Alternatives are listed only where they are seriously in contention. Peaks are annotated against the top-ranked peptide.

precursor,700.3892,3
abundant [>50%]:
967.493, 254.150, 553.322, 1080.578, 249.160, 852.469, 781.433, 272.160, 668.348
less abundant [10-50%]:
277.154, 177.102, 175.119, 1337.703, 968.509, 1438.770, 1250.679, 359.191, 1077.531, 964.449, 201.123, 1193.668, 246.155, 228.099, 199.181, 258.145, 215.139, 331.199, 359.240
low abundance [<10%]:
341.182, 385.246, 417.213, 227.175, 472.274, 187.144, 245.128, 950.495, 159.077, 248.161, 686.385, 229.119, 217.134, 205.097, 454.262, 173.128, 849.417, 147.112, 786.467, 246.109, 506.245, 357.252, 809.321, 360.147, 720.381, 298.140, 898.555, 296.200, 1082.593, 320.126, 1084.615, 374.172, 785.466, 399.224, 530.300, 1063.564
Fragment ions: y1 at 175.119 | y2 at 246.155 | y3 at 359.240 | y5 at 553.322 | y6 at 668.348 | y7 at 781.433 | y8 at 852.469 | y9 at 967.493 | y10 at 1080.578 | y11 at 1193.668 | y12 at 1250.679 | y13 at 1337.703 | y14 at 1438.770 | b2 at 159.077 | b3 at 272.160 | b4 at 385.246 | y10-NH3 at 1063.564 | b3-H2O at 254.150 | b5-H2O at 530.300 | a4 at 357.252 | int. SI-CO at 173.128 | int. IT-CO at 187.144 | int. IL-CO at 199.181 | int. SI at 201.123 | int. IT at 215.139 | int. IL at 227.175 | int. TSG-H2O at 228.099 | int. LD at 229.119 | int. TSG at 246.109 | int. LY-CO at 249.160 | int. SGL at 258.145 | int. LY at 277.154 | int. ITSG at 359.191 | int. GLLD at 399.224
Best match: ASILYITSGLLDAIDGHLAR
Probability correct: 99%
Modifications: none
Elemental formula: C94H155N25O29
Theoretical neutral mass: 2098.1423 Da
Bonds covered: 16 of 19
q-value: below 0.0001
Measured neutral mass: 2098.146 Da

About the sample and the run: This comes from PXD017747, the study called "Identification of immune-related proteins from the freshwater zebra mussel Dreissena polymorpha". Species of origin: Dreissena polymorpha. The digesting enzyme was trypsin. What were the spectra measured on? Q Exactive HF.